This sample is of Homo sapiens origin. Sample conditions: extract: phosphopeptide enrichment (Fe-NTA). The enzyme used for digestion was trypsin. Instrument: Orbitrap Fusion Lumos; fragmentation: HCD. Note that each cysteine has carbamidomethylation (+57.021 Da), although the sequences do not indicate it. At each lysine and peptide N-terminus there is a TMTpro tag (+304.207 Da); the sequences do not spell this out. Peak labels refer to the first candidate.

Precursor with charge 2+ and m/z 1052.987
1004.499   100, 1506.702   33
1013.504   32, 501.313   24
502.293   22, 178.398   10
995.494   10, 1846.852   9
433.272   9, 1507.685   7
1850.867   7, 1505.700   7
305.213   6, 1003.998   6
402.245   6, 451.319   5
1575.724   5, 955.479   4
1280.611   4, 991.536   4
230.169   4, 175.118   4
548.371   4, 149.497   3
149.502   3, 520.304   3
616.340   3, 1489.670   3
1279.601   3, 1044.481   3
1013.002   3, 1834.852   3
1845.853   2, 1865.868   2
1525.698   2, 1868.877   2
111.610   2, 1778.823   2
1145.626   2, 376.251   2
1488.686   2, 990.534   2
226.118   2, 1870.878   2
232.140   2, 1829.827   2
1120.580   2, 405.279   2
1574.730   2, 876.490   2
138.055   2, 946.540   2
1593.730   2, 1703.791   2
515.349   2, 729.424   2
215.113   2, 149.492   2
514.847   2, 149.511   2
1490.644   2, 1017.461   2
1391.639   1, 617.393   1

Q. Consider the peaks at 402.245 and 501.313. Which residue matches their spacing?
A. The distance between the peaks is 99.068, which fits the residue mass of valine (V), 99.068.

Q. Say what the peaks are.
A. 501.313 y5; 502.293 b2-H3PO4; 433.272 b1; 1505.700 y13; 305.213 intact tag; 1003.998 p-H3PO4++; 402.245 y4; 175.118 y1; 616.340 y6; 1279.601 y11; 1044.481 p-NH3++; 1488.686 y13-NH3; 990.534 y9; 232.140 y2; 405.279 a1; 1574.730 y14-H3PO4; 876.490 y8; 729.424 y7; 215.113 y2-NH3; 1017.461 b6-H3PO4

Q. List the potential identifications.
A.
* QS[Phospho]PECENFLDVGLGR, 0.99

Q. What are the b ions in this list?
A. b1.

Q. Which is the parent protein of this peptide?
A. A-kinase anchor protein 13 (AKAP13, Q12802), residues 1410 to 1424.